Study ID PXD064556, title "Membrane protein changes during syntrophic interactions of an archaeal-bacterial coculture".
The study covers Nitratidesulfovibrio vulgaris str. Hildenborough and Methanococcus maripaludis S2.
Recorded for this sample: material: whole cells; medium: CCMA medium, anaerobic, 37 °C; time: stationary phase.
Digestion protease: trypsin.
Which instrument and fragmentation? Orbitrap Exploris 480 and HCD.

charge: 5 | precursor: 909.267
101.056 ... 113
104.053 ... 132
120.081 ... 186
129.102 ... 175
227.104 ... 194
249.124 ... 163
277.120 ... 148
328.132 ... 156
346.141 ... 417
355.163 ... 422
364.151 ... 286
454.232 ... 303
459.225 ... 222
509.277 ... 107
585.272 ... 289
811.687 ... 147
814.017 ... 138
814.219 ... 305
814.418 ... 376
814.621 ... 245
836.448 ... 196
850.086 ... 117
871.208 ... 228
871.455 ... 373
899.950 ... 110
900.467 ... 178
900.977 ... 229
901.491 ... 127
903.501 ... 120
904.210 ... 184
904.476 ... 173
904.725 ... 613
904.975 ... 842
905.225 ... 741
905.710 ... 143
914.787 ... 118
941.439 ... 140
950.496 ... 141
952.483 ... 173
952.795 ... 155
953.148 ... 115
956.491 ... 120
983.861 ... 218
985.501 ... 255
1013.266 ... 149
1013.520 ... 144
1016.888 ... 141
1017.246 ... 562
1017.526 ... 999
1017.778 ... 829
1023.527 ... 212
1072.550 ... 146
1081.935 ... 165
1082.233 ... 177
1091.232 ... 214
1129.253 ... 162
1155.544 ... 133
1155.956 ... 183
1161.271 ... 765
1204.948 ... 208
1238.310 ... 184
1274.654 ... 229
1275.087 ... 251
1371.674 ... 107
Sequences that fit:
1) EFSLPEQVMPLGFIVIGHPAQELKPQDRYDESKIHHNGW (prob. 90%)
Modified residues: none; Chemical formula: C207H309N55O59S; Calculated monoisotopic mass: 4541.2590 Da; Share of listed intensity explained: 30%; Bonds covered: 10 of 38; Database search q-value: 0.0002; From protein: Nitroreductase family protein (DVU_2422, Q729C9); Residues: 131-169; Organism: Nitratidesulfovibrio vulgaris; Measured neutral mass: 4541.299 Da; Order taken from the database: E1-F2, L4-V8, P10-L11, G12-I14, G17-H18, P19-K24, P25-W39
Annotation:
941.439,y15²⁺
1274.654,y21²⁺
850.086,y21³⁺
1371.674,y23²⁺
914.787,y23³⁺
952.483,y24³⁺
985.501,y25³⁺
1091.232,y28³⁺
1161.271,y30³⁺
1204.948,y31³⁺
277.120,b2
364.151,b3
346.141,b3-H2O
459.225,b4-H2O
249.124,a2
355.163,int PEQ
454.232,int PEQV
585.272,int PEQVM
104.053,immonium M
120.081,immonium F